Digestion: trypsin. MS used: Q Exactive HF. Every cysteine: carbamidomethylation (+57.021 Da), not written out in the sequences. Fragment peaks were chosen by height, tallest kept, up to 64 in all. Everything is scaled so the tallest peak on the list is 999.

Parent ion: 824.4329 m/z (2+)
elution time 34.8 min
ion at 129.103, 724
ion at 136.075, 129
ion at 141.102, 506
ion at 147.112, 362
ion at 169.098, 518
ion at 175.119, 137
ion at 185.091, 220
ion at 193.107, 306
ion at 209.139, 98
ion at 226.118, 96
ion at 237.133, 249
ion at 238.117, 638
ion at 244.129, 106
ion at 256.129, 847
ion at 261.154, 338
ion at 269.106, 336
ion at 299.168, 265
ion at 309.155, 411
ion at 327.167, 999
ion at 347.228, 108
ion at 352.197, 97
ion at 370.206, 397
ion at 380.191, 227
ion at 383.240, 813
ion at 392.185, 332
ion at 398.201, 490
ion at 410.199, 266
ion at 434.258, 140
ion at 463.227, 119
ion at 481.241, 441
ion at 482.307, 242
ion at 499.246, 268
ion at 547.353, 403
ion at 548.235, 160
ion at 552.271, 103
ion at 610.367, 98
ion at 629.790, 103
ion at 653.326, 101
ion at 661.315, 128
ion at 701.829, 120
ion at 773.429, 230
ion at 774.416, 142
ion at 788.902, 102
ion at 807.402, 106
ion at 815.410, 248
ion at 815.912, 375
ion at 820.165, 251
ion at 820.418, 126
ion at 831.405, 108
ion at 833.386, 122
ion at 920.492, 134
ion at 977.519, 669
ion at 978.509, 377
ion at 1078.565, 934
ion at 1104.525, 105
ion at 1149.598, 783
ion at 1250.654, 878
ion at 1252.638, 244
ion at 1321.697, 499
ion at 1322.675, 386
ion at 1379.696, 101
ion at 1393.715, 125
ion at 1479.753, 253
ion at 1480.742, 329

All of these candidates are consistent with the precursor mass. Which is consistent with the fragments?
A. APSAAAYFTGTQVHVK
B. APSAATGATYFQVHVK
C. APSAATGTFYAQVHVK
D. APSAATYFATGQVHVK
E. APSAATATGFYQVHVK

E: APSAATATGFYQVHVK.

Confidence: 0.90
Peak assignments: {"b4": 327.167, "y9": 1078.565, "y11": 1250.654, "b3": 256.129, "y3": 383.240, "y10": 1149.598, "y1-H2O": 129.103, "y8": 977.519, "b3-H2O": 238.117, "b2": 169.098, "a2": 141.102, "y12": 1321.697, "b5": 398.201, "b6-H2O": 481.241, "b4-H2O": 309.155, "a5": 370.206, "parent-NH3++": 815.912, "y1": 147.112, "b6": 499.246, "a4": 299.168, "y14": 1479.753, "internal VH": 237.133, "parent-H2O++": 815.410, "y4": 482.307, "y6": 773.429, "b5-H2O": 380.191, "internal PS": 185.091, "y7": 920.492, "imm. Y": 136.075, "b14++": 701.829, "internal AAT": 244.129, "b7-H2O": 552.271, "y15++": 788.902, "b8-H2O": 653.326, "y5": 610.367, "internal VH-CO": 209.139, "internal AAT-H2O": 226.118}